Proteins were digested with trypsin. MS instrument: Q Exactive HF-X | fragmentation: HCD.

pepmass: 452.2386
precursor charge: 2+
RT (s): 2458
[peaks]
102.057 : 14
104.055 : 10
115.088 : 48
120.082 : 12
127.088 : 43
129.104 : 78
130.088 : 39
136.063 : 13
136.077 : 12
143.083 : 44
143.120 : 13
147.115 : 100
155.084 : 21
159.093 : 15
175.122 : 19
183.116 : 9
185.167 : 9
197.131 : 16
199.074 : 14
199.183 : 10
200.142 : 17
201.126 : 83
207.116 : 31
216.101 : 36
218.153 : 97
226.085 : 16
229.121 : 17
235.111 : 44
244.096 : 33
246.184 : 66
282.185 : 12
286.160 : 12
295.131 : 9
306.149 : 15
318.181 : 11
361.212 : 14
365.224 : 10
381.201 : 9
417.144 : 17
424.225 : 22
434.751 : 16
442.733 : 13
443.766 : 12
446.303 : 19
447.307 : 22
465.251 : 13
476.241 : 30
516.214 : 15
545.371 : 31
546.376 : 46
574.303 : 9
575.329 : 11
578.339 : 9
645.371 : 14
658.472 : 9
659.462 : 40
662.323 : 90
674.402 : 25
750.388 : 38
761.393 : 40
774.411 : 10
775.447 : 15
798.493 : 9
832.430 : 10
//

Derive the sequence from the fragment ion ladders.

A neutral mass of 902.463 Da follows from the precursor at m/z 452.2386 with charge 2+.

y ladder, starting at 19.018 for water plus a proton, read from the C-terminus:
y1 147.115: +128.097 = K
y2 246.184: +99.069 = V
y3 361.212: +115.028 = D
y4 476.241: +115.029 = D
y5 662.323: +186.082 = W
y6 761.393: +99.070 = V
y7 832.430: +71.037 = A
Going from the last y ion to the whole peptide (MH+): 71.04 = A

The peptide matched here is AAVWDDVK; its mass is calculated as 902.450 Da.

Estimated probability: 0.99
Peak annotations: 115.088 a2; 129.104 y1-H2O; 130.088 y1-NH3; 143.083 b2; 147.115 y1; 159.093 imm W; 246.184 y2; 361.212 y3; 381.201 y6^2+; 417.144 int. WDD; 476.241 y4; 516.214 int. VWDD; 662.323 y5; 761.393 y6; 832.430 y7